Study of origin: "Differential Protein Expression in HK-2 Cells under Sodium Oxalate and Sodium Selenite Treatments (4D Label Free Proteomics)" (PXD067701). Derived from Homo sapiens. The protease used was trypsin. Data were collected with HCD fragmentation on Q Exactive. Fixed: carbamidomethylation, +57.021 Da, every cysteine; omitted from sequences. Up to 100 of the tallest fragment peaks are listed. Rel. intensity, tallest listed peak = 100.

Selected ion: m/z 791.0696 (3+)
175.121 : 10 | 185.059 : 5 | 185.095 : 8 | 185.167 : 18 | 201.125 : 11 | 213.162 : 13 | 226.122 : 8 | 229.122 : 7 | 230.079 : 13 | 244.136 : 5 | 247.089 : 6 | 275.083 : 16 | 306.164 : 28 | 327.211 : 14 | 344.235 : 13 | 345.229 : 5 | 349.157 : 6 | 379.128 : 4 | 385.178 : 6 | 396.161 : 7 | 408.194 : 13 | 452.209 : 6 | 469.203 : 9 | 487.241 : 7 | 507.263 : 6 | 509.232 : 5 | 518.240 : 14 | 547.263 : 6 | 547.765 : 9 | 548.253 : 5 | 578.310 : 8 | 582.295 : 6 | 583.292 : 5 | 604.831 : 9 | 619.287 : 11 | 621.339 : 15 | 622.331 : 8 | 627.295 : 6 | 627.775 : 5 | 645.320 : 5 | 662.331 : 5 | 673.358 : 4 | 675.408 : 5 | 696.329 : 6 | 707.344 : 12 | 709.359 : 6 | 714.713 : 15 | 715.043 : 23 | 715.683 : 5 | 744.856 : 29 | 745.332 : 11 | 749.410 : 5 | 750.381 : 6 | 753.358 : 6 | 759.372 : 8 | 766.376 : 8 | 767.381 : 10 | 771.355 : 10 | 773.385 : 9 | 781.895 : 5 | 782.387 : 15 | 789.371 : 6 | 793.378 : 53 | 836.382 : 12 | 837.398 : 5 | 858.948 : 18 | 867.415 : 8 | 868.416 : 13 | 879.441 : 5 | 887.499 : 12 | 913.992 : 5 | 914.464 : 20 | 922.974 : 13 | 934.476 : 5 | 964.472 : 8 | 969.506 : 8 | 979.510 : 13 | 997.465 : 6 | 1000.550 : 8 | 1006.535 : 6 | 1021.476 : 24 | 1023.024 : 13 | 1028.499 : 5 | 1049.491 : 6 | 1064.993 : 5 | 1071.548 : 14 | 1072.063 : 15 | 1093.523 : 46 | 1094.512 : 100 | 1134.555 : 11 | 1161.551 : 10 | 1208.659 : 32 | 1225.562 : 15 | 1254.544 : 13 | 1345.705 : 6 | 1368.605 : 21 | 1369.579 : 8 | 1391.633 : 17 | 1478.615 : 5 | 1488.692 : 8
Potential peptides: {"DNPSIQGQWHPFTNKPTTFR": "90%"}
Modifications: none | Precursor mass error: +15.4 ppm | Matched intensity: 18% | Bonds covered: 9 of 19 | From protein: Large ribosomal subunit protein mL43 (MRPL43, Q8N983) | Neutral mass: 2370.187 Da | Termini: one end was not made by the enzyme | Residues the ladder does not order: D1-N2, G7-W9, P11-K15, P16-F19
Assignments:
175.121 → y1
230.079 → b2
396.161 → b4-H2O
507.263 → y4-NH3
509.232 → b5-H2O
604.831 → y10^2
621.339 → y5
673.358 → y11^2
858.948 → y14^2
867.415 → b15-NH3^2
914.464 → y15-NH3^2
922.974 → y15^2
979.510 → y16^2
1023.024 → y17^2
1071.548 → y18^2
1208.659 → y10
1345.705 → y11